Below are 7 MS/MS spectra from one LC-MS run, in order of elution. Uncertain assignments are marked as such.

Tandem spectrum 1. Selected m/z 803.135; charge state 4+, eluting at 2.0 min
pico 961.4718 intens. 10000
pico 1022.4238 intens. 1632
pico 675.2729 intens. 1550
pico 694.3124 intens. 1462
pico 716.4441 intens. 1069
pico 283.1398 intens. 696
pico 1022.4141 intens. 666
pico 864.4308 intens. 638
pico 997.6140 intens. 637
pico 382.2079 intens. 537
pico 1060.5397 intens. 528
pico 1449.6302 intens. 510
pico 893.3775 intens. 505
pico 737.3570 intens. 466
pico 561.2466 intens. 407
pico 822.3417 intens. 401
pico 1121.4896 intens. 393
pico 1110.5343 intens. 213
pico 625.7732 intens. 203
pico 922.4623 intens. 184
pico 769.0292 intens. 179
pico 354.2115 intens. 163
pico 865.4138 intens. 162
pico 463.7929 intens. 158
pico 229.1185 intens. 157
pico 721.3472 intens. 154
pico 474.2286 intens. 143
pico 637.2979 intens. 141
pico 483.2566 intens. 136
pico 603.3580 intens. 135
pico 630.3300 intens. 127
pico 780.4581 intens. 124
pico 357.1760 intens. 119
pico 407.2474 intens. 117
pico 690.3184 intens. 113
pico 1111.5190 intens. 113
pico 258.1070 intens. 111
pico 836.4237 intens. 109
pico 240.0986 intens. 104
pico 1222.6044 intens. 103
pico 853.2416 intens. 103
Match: (+57.02)-NPENYFAEVEQAAFTPANVVPGIGYSPDR
Estimated confidence: long shot
Peak labels:
pico 961.4718 intens. 10000 (y9)
pico 1022.4238 intens. 1632 (b8)
pico 675.2729 intens. 1550 (b5)
pico 694.3124 intens. 1462 (y6)
pico 716.4441 intens. 1069 (unknown)
pico 283.1398 intens. 696 (int PAN)
pico 1022.4141 intens. 666 (unknown)
pico 864.4308 intens. 638 (y8)
pico 997.6140 intens. 637 (unknown)
pico 382.2079 intens. 537 (int PANV)
pico 1060.5397 intens. 528 (y10)
pico 1449.6302 intens. 510 (b12)
pico 893.3775 intens. 505 (b7)
pico 737.3570 intens. 466 (unknown)
pico 561.2466 intens. 407 (unknown)
pico 822.3417 intens. 401 (b6)
pico 1121.4896 intens. 393 (b9)
pico 1110.5343 intens. 213 (unknown)
pico 625.7732 intens. 203 (unknown)
pico 922.4623 intens. 184 (unknown)
pico 769.0292 intens. 179 (unknown)
pico 354.2115 intens. 163 (unknown)
pico 865.4138 intens. 162 (unknown)
pico 463.7929 intens. 158 (unknown)
pico 229.1185 intens. 157 (int EV)
pico 721.3472 intens. 154 (unknown)
pico 474.2286 intens. 143 (y4)
pico 637.2979 intens. 141 (y5)
pico 483.2566 intens. 136 (unknown)
pico 603.3580 intens. 135 (unknown)
pico 630.3300 intens. 127 (unknown)
pico 780.4581 intens. 124 (unknown)
pico 357.1760 intens. 119 (int VEQ)
pico 407.2474 intens. 117 (unknown)
pico 690.3184 intens. 113 (unknown)
pico 1111.5190 intens. 113 (unknown)
pico 258.1070 intens. 111 (int EQ)
pico 836.4237 intens. 109 (y16-H2O^2)
pico 240.0986 intens. 104 (int EQ-H2O)
pico 1222.6044 intens. 103 (unknown)
pico 853.2416 intens. 103 (unknown)

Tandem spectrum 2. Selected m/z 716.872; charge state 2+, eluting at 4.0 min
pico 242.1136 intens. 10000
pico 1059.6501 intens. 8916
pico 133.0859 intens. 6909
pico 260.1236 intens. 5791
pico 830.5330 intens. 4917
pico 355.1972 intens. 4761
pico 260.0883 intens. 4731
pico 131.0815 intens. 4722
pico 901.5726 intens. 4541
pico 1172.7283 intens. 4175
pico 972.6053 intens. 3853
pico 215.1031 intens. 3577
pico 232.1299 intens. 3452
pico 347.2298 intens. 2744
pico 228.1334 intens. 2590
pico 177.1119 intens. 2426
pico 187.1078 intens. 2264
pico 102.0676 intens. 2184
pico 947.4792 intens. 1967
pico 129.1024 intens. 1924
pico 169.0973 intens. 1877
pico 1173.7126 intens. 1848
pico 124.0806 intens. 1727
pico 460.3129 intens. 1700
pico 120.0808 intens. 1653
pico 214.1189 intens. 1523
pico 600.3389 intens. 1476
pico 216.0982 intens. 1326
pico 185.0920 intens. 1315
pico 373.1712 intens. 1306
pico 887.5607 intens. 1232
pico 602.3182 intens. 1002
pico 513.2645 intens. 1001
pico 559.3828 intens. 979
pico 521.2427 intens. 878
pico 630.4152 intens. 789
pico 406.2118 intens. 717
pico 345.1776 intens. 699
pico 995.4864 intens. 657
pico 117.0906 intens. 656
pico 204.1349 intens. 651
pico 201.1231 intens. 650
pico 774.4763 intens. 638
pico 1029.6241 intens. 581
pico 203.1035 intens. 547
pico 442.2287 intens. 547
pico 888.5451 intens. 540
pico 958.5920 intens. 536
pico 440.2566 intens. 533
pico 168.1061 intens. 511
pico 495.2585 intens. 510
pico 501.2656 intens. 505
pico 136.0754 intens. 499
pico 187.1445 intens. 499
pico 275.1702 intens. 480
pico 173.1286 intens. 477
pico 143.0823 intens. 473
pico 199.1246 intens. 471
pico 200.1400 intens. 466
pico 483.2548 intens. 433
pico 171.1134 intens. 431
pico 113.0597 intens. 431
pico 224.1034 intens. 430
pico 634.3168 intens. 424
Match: unknown

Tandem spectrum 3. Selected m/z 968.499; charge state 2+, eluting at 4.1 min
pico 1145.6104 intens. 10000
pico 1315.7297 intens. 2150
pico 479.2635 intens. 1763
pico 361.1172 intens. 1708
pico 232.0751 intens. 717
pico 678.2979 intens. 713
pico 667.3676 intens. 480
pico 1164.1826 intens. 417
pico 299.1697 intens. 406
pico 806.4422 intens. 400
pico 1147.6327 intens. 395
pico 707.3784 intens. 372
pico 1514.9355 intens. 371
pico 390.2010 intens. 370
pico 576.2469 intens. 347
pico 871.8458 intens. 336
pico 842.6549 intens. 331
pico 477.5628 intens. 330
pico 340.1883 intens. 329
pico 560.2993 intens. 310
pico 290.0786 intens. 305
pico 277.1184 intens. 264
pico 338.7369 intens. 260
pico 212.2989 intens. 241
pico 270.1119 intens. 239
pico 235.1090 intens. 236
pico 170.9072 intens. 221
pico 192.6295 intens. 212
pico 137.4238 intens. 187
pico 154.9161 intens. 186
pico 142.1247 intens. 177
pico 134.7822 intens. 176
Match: no confident match

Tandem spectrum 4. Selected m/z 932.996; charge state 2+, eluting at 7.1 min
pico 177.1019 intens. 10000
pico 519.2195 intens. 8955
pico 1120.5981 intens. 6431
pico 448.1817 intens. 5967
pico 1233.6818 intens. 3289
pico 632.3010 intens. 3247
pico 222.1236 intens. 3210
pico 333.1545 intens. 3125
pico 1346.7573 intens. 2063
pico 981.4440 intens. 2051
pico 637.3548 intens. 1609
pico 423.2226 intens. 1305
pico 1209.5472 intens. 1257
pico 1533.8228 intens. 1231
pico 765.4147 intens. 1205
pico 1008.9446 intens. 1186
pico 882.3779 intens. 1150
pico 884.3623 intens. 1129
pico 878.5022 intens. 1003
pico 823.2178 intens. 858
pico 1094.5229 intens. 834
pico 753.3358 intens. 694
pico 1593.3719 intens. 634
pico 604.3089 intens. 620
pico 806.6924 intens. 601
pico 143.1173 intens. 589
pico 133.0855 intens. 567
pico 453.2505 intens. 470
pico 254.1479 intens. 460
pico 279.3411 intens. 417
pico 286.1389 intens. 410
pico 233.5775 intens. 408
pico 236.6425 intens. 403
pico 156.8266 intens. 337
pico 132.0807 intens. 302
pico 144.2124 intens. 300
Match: (+57.02)-FQDALINQIQTIFEK
Estimated confidence: likely
Peak labels:
pico 177.1019 intens. 10000 (a1)
pico 519.2195 intens. 8955 (b4)
pico 1120.5981 intens. 6431 (y9)
pico 448.1817 intens. 5967 (b3)
pico 1233.6818 intens. 3289 (y10)
pico 632.3010 intens. 3247 (b5)
pico 222.1236 intens. 3210 (unknown)
pico 333.1545 intens. 3125 (b2)
pico 1346.7573 intens. 2063 (y11)
pico 981.4440 intens. 2051 (unknown)
pico 637.3548 intens. 1609 (y5)
pico 423.2226 intens. 1305 (y3)
pico 1209.5472 intens. 1257 (unknown)
pico 1533.8228 intens. 1231 (unknown)
pico 765.4147 intens. 1205 (y6)
pico 1008.9446 intens. 1186 (unknown)
pico 882.3779 intens. 1150 (unknown)
pico 884.3623 intens. 1129 (unknown)
pico 878.5022 intens. 1003 (y7)
pico 823.2178 intens. 858 (unknown)
pico 1094.5229 intens. 834 (unknown)
pico 753.3358 intens. 694 (unknown)
pico 1593.3719 intens. 634 (unknown)
pico 604.3089 intens. 620 (a5)
pico 806.6924 intens. 601 (unknown)
pico 143.1173 intens. 589 (unknown)
pico 133.0855 intens. 567 (unknown)
pico 453.2505 intens. 470 (unknown)
pico 254.1479 intens. 460 (unknown)
pico 279.3411 intens. 417 (unknown)
pico 286.1389 intens. 410 (unknown)
pico 233.5775 intens. 408 (unknown)
pico 236.6425 intens. 403 (unknown)
pico 156.8266 intens. 337 (unknown)
pico 132.0807 intens. 302 (unknown)
pico 144.2124 intens. 300 (unknown)

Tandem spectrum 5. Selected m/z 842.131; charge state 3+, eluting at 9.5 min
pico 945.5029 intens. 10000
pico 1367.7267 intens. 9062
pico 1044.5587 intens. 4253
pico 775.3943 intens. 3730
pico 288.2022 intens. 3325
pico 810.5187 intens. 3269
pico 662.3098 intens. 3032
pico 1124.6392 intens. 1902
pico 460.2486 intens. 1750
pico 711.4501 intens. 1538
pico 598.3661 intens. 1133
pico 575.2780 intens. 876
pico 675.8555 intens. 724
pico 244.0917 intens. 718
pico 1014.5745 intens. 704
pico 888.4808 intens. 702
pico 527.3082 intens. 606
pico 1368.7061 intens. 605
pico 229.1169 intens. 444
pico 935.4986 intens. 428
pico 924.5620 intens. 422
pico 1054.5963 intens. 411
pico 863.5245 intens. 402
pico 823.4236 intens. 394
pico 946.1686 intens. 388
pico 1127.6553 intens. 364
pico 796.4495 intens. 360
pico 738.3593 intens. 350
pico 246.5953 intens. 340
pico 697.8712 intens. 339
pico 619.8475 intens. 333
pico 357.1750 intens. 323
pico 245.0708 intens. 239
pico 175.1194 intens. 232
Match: RLGSAILVNEANELVGILSDGD(+14.02)VR
Estimated confidence: toss-up
Other possibilities: RLGSAILVNEANELVGILSDGDVR(+14.02) [long shot]
The doubt is over which residue is modified.
Peak labels (best match):
pico 945.5029 intens. 10000 (y9)
pico 1367.7267 intens. 9062 (b13)
pico 1044.5587 intens. 4253 (y10)
pico 775.3943 intens. 3730 (y7)
pico 288.2022 intens. 3325 (unknown)
pico 810.5187 intens. 3269 (b8)
pico 662.3098 intens. 3032 (y6)
pico 1124.6392 intens. 1902 (b11)
pico 460.2486 intens. 1750 (y4)
pico 711.4501 intens. 1538 (b7)
pico 598.3661 intens. 1133 (b6)
pico 575.2780 intens. 876 (y5)
pico 675.8555 intens. 724 (b13-NH3^2)
pico 244.0917 intens. 718 (int NE)
pico 1014.5745 intens. 704 (unknown)
pico 888.4808 intens. 702 (y8)
pico 527.3082 intens. 606 (b10^2)
pico 1368.7061 intens. 605 (unknown)
pico 229.1169 intens. 444 (int D(+14.02)V)
pico 935.4986 intens. 428 (unknown)
pico 924.5620 intens. 422 (b9)
pico 1054.5963 intens. 411 (unknown)
pico 863.5245 intens. 402 (unknown)
pico 823.4236 intens. 394 (unknown)
pico 946.1686 intens. 388 (unknown)
pico 1127.6553 intens. 364 (unknown)
pico 796.4495 intens. 360 (unknown)
pico 738.3593 intens. 350 (unknown)
pico 246.5953 intens. 340 (unknown)
pico 697.8712 intens. 339 (unknown)
pico 619.8475 intens. 333 (b12^2)
pico 357.1750 intens. 323 (int NEL)
pico 245.0708 intens. 239 (unknown)
pico 175.1194 intens. 232 (y1)

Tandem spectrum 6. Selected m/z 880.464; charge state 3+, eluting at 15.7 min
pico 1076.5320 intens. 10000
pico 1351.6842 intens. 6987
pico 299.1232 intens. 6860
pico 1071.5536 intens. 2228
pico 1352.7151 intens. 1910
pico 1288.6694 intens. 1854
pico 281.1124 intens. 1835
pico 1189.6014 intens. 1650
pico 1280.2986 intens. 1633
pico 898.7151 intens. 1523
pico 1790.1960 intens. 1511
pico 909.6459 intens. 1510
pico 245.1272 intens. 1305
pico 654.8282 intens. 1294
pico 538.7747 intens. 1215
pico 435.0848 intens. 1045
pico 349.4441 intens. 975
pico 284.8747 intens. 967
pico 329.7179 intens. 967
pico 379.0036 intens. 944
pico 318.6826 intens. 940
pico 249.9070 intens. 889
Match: (+57.02)-LRESGIYAEIVPFFESIENIQK
Estimated confidence: long shot
Other possibilities: LRESGIYAE(+57.02)IVPFFESIENIQK [long shot]; LRE(+57.02)SGIYAEIVPFFESIENIQK [long shot]
The doubt is over which residue is modified.
Peak labels (best match):
pico 1076.5320 intens. 10000 (b9)
pico 1351.6842 intens. 6987 (y11)
pico 299.1232 intens. 6860 (unknown)
pico 1071.5536 intens. 2228 (unknown)
pico 1352.7151 intens. 1910 (unknown)
pico 1288.6694 intens. 1854 (b11)
pico 281.1124 intens. 1835 (unknown)
pico 1189.6014 intens. 1650 (b10)
pico 1280.2986 intens. 1633 (unknown)
pico 898.7151 intens. 1523 (unknown)
pico 1790.1960 intens. 1511 (unknown)
pico 909.6459 intens. 1510 (unknown)
pico 245.1272 intens. 1305 (int PF)
pico 654.8282 intens. 1294 (unknown)
pico 538.7747 intens. 1215 (b9^2)
pico 435.0848 intens. 1045 (unknown)
pico 349.4441 intens. 975 (unknown)
pico 284.8747 intens. 967 (unknown)
pico 329.7179 intens. 967 (unknown)
pico 379.0036 intens. 944 (unknown)
pico 318.6826 intens. 940 (unknown)
pico 249.9070 intens. 889 (unknown)

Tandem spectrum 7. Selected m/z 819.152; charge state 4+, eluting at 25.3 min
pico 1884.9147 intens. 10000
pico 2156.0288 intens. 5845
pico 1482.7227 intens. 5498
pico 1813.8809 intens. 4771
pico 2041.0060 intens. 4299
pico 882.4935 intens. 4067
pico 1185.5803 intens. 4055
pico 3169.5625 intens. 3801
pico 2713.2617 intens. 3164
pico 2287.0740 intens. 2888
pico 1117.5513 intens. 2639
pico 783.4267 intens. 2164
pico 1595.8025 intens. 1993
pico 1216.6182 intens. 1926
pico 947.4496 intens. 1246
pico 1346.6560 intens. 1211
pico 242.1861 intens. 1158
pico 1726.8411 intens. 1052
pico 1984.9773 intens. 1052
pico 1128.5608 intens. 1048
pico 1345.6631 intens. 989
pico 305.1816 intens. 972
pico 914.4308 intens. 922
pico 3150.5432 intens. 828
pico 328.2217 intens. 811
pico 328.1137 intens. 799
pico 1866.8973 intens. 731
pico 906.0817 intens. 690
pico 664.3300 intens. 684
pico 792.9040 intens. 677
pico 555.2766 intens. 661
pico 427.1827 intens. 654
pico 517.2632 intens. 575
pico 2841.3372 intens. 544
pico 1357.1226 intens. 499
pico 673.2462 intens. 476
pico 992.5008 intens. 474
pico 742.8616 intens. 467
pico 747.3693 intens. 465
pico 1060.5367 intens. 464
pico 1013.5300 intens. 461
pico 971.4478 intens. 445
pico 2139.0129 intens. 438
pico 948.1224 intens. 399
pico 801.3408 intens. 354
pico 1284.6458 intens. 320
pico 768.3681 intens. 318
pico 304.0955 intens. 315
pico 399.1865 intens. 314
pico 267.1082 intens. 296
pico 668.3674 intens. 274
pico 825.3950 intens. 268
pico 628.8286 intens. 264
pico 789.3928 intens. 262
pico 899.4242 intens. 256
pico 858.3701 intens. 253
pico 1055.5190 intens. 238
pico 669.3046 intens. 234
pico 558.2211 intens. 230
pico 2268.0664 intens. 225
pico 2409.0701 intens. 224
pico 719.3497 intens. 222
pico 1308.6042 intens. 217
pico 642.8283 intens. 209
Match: unknown

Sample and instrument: The sample: organism: Helicobacter pylori. Proteins were proteolysed with trypsin.